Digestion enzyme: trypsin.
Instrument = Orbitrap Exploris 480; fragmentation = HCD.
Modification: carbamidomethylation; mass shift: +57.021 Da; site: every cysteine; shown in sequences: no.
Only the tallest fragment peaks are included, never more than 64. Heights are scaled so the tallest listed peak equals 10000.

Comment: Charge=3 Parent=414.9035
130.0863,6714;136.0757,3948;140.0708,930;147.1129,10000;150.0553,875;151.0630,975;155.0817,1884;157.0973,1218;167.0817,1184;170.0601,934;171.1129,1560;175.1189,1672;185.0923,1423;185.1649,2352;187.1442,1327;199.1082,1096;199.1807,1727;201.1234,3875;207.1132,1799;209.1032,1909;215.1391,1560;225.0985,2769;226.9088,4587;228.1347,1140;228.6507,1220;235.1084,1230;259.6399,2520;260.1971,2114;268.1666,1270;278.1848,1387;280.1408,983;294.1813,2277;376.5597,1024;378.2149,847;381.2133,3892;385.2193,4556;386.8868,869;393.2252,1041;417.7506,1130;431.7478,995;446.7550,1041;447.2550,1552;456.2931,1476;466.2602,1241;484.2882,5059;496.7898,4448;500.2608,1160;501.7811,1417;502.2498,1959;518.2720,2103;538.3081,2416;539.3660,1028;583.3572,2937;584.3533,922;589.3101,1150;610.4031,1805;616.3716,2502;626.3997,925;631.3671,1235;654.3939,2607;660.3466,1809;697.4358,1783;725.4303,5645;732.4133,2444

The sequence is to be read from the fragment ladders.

With a charge of 3+, the precursor at m/z 414.9035 amounts to 1241.689 Da as a neutral molecule.

y series, read from the C-terminus, beginning at water plus a proton (19.018):
y1 147.1129: +128.0951 = K
y2 294.1813: +147.0684 = F
y3 381.2133: +87.0320 = S
y4 518.2720: +137.0587 = H
y5 589.3101: +71.0381 = A
y6 660.3466: +71.0365 = A
Step from the last y ion to MH+: 582.35 = an open gap

The b ladder begins at 1.007 (a proton) and is read from the N-terminus:
b ion 385.2193: +384.2120 = an open gap
b ion 484.2882: +99.0689 = V
b ion 583.3572: +99.0690 = V
b ion 654.3939: +71.0367 = A
b ion 725.4303: +71.0364 = A

So far the sequence reads [384.2120 Da]VVAAHSFK, with masses in place of the unread parts.

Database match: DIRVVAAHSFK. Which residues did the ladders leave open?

- DIR: calculated 384.212, observed 384.2120
Calculated mass 1241.688 Da; observed 1241.689 Da.

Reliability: very strong, 99%
Marked peaks: y1-NH3+ at 130.0863 | y1+ at 147.1129 | internal-VA at 171.1129 | a2+ at 201.1234 | internal-SF-CO at 207.1132 | internal-AH at 209.1032 | internal-HS at 225.0985 | internal-SF at 235.1084 | y4++ at 259.6399 | internal-AAH at 280.1408 | y2+ at 294.1813 | y10+++ at 376.5597 | y3+ at 381.2133 | b3+ at 385.2193 | b8++ at 431.7478 | a4+ at 456.2931 | b9-H2O++ at 466.2602 | b4+ at 484.2882 | y4-H2O+ at 500.2608 | y4+ at 518.2720 | b5+ at 583.3572 | y5+ at 589.3101 | a6+ at 626.3997 | b6+ at 654.3939 | y6+ at 660.3466 | a7+ at 697.4358 | b7+ at 725.4303